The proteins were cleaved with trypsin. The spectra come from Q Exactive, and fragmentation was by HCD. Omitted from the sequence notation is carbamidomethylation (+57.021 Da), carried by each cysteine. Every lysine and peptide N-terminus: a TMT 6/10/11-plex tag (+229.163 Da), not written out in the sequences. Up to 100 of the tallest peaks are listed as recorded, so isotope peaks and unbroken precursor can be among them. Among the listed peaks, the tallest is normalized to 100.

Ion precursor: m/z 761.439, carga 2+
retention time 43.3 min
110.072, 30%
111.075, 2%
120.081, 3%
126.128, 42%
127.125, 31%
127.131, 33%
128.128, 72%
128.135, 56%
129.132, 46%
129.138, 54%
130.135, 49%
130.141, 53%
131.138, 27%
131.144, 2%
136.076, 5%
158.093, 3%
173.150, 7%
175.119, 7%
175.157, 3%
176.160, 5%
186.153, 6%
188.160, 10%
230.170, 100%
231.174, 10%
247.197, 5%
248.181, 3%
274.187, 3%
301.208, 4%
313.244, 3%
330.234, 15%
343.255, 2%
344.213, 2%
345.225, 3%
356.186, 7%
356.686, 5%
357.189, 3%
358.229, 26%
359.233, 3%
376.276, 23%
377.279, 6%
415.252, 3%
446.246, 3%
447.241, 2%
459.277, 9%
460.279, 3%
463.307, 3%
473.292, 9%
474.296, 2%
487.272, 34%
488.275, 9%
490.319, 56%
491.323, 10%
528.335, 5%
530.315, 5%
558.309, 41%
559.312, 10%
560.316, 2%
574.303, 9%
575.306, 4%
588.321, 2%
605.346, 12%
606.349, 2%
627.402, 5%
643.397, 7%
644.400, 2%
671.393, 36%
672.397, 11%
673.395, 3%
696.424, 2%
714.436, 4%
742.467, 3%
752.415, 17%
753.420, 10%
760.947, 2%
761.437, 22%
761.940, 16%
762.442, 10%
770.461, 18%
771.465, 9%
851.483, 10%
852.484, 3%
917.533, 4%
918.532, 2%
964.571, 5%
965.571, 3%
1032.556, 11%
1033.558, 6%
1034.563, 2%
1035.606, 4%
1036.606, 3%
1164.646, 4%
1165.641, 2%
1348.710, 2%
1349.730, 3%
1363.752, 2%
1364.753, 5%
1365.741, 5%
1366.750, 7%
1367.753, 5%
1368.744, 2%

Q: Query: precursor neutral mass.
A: Using (m/z − 1.00728) × 2, the mass is 1520.863 Da.

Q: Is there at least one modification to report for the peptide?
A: No, there is none to report.

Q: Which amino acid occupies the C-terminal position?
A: Lysine (K).

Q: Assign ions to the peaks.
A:
376.276	y1
490.319	y2
605.346	y3
752.415	y4
851.483	y5
964.571	y6
1035.606	y7
1164.646	y8
358.229	b1
487.272	b2
558.309	b3
671.393	b4
770.461	b5
917.533	b6
1032.556	b7
473.292	y2-NH3
588.321	y3-NH3
330.234	a1
459.277	a2
530.315	a3
643.397	a4
742.467	a5
761.437	precursor(2+)
120.081	imm. F
230.170	whole tag
126.128	tag reporter
127.125	tag reporter
127.131	tag reporter
128.128	tag reporter
128.135	tag reporter
129.132	tag reporter
129.138	tag reporter
130.135	tag reporter
130.141	tag reporter
131.138	tag reporter
131.144	tag reporter
231.174	whole tag 13C
359.233	b1 13C
377.279	y1 13C
460.279	a2 13C
474.296	y2-NH3 13C
488.275	b2 13C
491.323	y2 13C
559.312	b3 13C
560.316	b3 13C2
606.349	y3 13C
644.400	a4 13C
672.397	b4 13C
673.395	b4 13C2
753.420	y4 13C
761.940	precursor(2+) 13C
762.442	precursor(2+) 13C2
771.465	b5 13C
852.484	y5 13C
918.532	b6 13C
965.571	y6 13C
1033.558	b7 13C
1034.563	b7 13C2
1036.606	y7 13C
1165.641	y8 13C

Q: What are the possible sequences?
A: {"QEALVFDNK": 0.99}

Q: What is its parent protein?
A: Alpha-actinin-2 (Actn2, Q9JI91), residues 703 to 711.